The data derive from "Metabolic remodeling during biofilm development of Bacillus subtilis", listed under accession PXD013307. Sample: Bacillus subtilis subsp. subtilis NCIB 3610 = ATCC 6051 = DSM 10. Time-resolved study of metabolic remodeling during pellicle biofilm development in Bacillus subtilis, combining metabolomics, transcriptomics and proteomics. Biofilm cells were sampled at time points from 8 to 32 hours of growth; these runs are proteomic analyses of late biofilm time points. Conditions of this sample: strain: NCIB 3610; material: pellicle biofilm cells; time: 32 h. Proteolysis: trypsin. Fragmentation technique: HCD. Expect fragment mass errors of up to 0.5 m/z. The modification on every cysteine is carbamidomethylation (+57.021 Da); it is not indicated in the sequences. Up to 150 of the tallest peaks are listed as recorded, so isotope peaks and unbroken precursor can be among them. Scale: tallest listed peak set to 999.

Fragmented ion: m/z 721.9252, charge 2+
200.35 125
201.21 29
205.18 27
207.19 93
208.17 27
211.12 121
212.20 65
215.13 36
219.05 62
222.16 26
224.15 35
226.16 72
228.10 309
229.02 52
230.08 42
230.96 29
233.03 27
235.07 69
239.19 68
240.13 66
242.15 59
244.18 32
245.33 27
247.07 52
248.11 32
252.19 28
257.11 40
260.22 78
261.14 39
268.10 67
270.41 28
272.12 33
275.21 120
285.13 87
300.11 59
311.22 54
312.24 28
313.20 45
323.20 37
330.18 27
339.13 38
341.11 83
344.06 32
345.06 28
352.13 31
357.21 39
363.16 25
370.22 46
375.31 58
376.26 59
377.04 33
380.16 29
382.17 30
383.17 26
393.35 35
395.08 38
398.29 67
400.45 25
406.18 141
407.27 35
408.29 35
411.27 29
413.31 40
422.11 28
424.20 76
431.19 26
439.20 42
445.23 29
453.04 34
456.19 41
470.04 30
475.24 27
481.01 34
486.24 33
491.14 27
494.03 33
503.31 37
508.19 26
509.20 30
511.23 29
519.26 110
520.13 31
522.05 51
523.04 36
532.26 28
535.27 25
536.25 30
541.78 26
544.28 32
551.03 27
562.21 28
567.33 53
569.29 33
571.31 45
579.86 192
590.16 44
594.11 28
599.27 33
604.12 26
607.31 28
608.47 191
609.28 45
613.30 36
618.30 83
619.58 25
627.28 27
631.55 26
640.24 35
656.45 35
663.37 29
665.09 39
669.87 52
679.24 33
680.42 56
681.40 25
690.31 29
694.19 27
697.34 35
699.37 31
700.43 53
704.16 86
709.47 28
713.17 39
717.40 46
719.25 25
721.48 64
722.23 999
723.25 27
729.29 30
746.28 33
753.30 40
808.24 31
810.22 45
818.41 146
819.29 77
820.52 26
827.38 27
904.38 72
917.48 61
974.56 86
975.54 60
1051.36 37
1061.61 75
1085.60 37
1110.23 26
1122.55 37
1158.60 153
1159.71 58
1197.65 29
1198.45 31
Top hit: NLGPSGVTVVIMKK
Certainty: 99%
Modified residues: none
Molecular formula: C64H115N17O18S
Theoretical neutral mass: 1441.8327 Da
Identified fragments: b2-NH3 = 211.12 | b2 = 228.10 | b3-NH3 = 268.10 | y2 = 275.21 | b3 = 285.13 | b4 = 382.17 | y3 = 406.18 | y3 isotope = 407.27 | b6-H2O = 508.19 | b6-NH3 = 509.20 | y4 = 519.26 | y4 isotope = 520.13 | y11++ = 579.86 | b7-H2O = 607.31 | y12++ = 608.47 | y5 = 618.30 | y6-H2O = 699.37 | y6-NH3 = 700.43 | y6 = 717.40 | y7 = 818.41 | y7 isotope = 819.29 | y8 = 917.48 | y9 = 974.56 | y9 isotope = 975.54 | y10 = 1061.61 | y11 = 1158.60 | y11 isotope = 1159.71